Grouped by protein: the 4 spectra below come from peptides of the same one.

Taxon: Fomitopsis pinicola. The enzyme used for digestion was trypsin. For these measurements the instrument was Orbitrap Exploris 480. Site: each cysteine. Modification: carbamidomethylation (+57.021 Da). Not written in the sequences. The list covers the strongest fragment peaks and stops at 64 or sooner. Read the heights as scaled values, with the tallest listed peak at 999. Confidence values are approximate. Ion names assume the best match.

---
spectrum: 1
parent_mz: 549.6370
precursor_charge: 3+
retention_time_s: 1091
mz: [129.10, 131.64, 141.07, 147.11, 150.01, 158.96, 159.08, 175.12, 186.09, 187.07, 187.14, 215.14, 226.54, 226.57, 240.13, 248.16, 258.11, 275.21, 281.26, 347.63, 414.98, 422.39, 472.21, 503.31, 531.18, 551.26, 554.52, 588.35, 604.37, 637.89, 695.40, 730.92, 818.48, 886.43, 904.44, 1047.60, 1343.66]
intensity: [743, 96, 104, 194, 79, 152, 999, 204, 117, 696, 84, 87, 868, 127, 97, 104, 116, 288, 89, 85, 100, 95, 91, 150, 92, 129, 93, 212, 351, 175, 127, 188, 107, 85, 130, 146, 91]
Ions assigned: y1 +K (147.11), y2 +K (275.21), y4 +VE (503.31), y5 +T (604.37), y9 (1047.60), y10(2+) +K (588.35), y11(2+) +V (637.89), y12(2+) +D (695.40), y13(2+) +A (730.92), b2 +DA (187.07), b3 +A (258.11), b5 +DV (472.21), y1-H2O (129.10), a2 (159.08), TI-CO internal (187.14), TI internal (215.14)
Rank 1: DAADVKTQTITVEKK
Assignment confidence: 0.99

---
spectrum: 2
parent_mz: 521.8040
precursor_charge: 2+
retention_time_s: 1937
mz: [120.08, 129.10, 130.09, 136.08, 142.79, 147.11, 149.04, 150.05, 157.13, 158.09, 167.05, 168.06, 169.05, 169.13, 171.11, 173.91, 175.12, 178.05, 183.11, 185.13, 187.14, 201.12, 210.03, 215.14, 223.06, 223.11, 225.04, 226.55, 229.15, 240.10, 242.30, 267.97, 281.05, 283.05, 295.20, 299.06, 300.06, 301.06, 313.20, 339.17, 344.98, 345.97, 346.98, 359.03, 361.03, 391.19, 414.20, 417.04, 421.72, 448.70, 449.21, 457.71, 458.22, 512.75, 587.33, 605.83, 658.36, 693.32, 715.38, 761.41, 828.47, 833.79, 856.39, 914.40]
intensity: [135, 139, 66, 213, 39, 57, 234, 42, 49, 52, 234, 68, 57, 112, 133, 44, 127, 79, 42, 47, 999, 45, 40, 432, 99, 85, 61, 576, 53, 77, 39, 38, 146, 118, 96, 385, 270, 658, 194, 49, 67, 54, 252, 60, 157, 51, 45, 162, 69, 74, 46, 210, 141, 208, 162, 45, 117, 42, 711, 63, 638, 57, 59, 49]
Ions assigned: y1 +R (175.12), y6 (587.33), y7 +A (658.36), y8 +G (715.38), y9 +I (828.47), b2 +TI (215.14), y1-NH3 (158.09), a2 (187.14)
Rank 1: TIIGAGGQGLR
Assignment confidence: 0.99

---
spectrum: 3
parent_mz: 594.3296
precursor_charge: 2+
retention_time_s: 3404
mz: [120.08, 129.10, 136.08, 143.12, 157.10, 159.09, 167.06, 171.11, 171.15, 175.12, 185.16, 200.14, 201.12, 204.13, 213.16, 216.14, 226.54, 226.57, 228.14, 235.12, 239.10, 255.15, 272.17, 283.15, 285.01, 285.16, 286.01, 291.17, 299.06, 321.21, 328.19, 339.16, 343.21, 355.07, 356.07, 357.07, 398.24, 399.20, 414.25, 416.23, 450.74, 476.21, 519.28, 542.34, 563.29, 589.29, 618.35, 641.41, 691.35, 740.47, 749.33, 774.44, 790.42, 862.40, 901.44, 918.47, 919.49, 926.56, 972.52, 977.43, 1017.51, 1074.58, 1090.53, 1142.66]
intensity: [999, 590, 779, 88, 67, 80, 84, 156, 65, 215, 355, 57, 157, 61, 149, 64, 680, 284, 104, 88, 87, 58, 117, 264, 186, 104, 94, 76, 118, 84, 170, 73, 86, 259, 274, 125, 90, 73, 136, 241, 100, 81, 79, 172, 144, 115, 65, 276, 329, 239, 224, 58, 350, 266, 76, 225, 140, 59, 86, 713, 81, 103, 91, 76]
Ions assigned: y1 +R (175.12), y4 +PGS (416.23), y5 +F (563.29), y6 +Q (691.35), y7 +V (790.42), y8 +Q (918.47), y10 +GV (1074.58), b2 +LG (171.11), b4 +VQ (398.24), y4-NH3 (399.20), y8-NH3 (901.44), y8-H2O(2+) (450.74), a2 (143.12), GVQ internal (285.16), immonium F (120.08)
Rank 1: LGVQVQFPGSR
Assignment confidence: 0.99
Probable co-eluting peptide: VLDLCIEGDR/2 at m/z 595.30, with b2 (213.16), b3 (328.19), y4 (476.21), y5 (589.29), y6 (749.33), y7 (862.40), y8 (977.43)

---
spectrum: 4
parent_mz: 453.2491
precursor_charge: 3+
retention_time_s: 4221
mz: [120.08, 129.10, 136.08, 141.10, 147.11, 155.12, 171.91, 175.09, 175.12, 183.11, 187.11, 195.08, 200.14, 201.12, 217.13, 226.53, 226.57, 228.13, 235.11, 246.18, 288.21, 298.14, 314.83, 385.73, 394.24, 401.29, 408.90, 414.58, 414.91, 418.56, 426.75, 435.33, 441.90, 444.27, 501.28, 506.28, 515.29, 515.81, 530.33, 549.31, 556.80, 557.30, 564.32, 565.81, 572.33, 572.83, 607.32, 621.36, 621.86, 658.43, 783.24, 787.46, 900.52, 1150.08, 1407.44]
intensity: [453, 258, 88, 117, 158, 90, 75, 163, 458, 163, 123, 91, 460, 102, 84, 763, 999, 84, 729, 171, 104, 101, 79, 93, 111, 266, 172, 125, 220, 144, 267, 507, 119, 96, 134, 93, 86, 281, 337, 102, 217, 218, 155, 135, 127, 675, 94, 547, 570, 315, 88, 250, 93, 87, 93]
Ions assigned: y1 +R (175.12), y2 +L (288.21), y3 +L (401.29), y4 +E (530.33), y5 +K (658.43), y6 +E (787.46), y6(2+) (394.24), y8(2+) +DV (501.28), y9(2+) +E (565.81), b2 +NL (228.13), y6-NH3(2+) (385.73), y9-H2O(2+) (556.80), y9-NH3(2+) (557.30), a2 (200.14)
Rank 1: NLEDVEKELLR
Assignment confidence: 0.99

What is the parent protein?
K Homology domain-containing protein (FOMPIDRAFT_1024915, S8FH79, Fomitopsis schrenkii).

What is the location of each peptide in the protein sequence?
NLEDVEKELLR (542-552), DAADVKTQTITVEKK (556-570), TIIGAGGQGLR (895-905), LGVQVQFPGSR (992-1002).

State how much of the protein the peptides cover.
48 of 1245 residues, which is 4%.